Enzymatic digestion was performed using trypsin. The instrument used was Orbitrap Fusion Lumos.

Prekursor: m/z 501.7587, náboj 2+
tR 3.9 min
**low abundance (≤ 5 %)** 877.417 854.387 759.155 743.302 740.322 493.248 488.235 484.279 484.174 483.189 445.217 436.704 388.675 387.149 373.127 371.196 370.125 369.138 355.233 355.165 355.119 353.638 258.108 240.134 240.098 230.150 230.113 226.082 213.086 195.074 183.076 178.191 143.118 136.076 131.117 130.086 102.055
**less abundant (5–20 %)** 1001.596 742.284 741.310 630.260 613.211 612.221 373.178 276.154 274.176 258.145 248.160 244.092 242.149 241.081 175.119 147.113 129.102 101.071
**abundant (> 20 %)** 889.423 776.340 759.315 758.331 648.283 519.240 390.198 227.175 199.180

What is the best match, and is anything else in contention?
- LLQEENEK [near certain, 99%]

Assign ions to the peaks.
* 101.071 = imm(Q)
* 102.055 = imm(E)
* 129.102 = y1-H2O
* 130.086 = y1-NH3
* 147.113 = y1
* 199.180 = a2
* 226.082 = int. EN-H2O
* 227.175 = b2
* 230.113 = int. QE-CO
* 240.098 = int. QE-H2O
* 242.149 = int. LQ
* 244.092 = int. EN
* 258.108 = int. QE
* 258.145 = y2-H2O
* 276.154 = y2
* 355.233 = b3
* 369.138 = int. QEE-H2O
* 387.149 = int. QEE
* 388.675 = y6 2+
* 390.198 = y3
* 436.704 = y7-NH3 2+
* 445.217 = y7 2+
* 484.279 = b4
* 493.248 = precursor-NH3 2+
* 519.240 = y4
* 648.283 = y5
* 758.331 = y6-H2O
* 759.315 = y6-NH3
* 776.340 = y6
* 889.423 = y7

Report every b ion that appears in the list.
b2, b3 and b4.

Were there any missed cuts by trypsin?
No missed cleavages.

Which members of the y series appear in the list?
y1, y2, y3, y4, y5, y6 and y7.

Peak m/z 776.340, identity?
Peak at m/z 776.340, assigned y6: the last 6 residues (QEENEK), charge 1+.